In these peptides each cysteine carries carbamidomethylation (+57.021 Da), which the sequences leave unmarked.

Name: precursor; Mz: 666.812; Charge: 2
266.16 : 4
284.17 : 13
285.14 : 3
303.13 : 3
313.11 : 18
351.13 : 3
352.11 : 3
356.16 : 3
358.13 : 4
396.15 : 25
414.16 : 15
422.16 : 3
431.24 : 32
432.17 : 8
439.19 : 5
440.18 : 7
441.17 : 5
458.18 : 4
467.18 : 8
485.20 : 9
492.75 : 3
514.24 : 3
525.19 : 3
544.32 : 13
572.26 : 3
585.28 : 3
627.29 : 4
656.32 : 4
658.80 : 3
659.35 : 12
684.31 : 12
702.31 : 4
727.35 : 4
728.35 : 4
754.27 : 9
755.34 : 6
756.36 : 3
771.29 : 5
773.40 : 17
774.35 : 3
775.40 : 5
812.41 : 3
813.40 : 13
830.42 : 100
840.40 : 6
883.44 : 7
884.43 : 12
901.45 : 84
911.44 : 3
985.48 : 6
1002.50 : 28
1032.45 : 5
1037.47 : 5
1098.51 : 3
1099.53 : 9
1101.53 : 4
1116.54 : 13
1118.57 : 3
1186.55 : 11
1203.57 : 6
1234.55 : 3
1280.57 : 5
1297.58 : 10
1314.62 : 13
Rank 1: ESNTAGNDIFHK (99%)
PTMs: none
Formula: C56H85N17O21
Intensity explained: 66%
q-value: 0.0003
Protein match: Chloride intracellular channel protein 3 (Clic3, Q9D7P7)
Residues: 101-112
Organism: Mus musculus
Order taken from the database: H11-K12
Fragment annotation:
266.16 → y2-H2O
284.17 → y2
285.14 → internal-FH
303.13 → a3
313.11 → b3-H2O
414.16 → b4-H2O
431.24 → y3
432.17 → b4
485.20 → b5-H2O
492.75 → y9-H2O^2
544.32 → y4
659.35 → y5
756.36 → y6-NH3
771.29 → b8-H2O
773.40 → y6
812.41 → y7-H2O
830.42 → y7
883.44 → y8-H2O
884.43 → y8-NH3
901.45 → y8
985.48 → y9-NH3
1002.50 → y9
1116.54 → y10
1186.55 → y11-NH3
1203.57 → y11

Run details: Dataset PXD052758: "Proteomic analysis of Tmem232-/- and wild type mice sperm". Material from Mus musculus was analysed. The digest was prepared with trypsin. Recorded on timsTOF Pro. The software merged each recognised isotope cluster into one peak at charge 1.